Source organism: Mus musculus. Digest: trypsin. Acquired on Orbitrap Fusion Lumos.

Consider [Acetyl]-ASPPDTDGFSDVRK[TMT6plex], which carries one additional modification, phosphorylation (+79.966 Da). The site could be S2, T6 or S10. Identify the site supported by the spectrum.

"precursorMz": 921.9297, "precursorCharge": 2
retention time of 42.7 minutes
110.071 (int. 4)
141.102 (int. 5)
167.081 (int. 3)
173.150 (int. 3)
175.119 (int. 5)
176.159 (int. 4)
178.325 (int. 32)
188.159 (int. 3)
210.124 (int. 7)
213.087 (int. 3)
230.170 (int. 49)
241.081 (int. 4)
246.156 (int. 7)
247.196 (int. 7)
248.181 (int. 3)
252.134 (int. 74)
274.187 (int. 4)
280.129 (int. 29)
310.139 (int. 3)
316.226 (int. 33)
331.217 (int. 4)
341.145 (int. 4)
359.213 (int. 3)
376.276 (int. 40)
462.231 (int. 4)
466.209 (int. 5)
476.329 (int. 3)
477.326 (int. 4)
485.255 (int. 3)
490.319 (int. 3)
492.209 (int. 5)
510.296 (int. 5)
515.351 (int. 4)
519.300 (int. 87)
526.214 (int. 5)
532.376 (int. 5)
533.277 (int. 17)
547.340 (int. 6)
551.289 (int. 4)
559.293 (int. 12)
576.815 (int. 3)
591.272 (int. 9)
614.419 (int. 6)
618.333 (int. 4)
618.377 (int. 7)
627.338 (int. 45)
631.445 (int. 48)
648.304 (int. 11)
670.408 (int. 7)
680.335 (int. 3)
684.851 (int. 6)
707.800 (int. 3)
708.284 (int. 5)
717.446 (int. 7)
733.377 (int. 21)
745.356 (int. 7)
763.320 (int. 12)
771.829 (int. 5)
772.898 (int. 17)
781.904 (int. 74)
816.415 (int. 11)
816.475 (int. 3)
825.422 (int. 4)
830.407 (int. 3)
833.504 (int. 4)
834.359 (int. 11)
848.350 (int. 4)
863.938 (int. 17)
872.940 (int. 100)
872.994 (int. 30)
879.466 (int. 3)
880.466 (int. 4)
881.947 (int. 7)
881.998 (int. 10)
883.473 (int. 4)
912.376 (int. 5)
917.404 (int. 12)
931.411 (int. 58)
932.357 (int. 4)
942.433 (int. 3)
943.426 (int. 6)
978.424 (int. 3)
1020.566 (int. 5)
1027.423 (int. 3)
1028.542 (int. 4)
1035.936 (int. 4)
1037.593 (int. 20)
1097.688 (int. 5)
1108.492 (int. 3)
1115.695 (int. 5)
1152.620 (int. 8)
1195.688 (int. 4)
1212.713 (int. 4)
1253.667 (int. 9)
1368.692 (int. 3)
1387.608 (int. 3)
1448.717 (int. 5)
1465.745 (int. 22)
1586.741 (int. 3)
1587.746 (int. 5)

The modification is located at S2, i.e. [Acetyl]-AS[Phospho]PPDTDGFSDVRK[TMT6plex]. Ion(s) y9 2+ at 627.338, y12 2+ at 781.904 and y11 at 1465.745: match for S2, no match for T6. The modification must be on S2, not on S10, to fit y7 2+ at 519.300, y9 2+ at 627.338 and y12 2+ at 781.904.

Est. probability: 99%
Peaks accounted for: 213.09 int PD | 230.17 cleaved tag | 280.13 b3-H3PO4 | 310.14 int PPD | 376.28 y1 | 492.21 b5-H3PO4 | 510.30 y7-H2O 2+ | 515.35 y2-NH3 | 519.30 y7 2+ | 526.21 int PPDTD | 532.38 y2 | 576.82 y8 2+ | 614.42 y3-NH3 | 618.33 y9-H2O 2+ | 627.34 y9 2+ | 631.45 y3 | 684.85 y10 2+ | 708.28 b7-H3PO4 | 733.38 y11 2+ | 772.90 y12-H2O 2+ | 781.90 y12 2+ | 816.42 y13-H3PO4 2+ | 816.48 y5-NH3 | 833.50 y5 | 872.94 p-H3PO4 2+ | 912.38 b9-H3PO4 | 1020.57 y7-NH3 | 1037.59 y7 | 1152.62 y8 | 1253.67 y9 | 1368.69 y10 | 1448.72 y11-NH3 | 1465.75 y11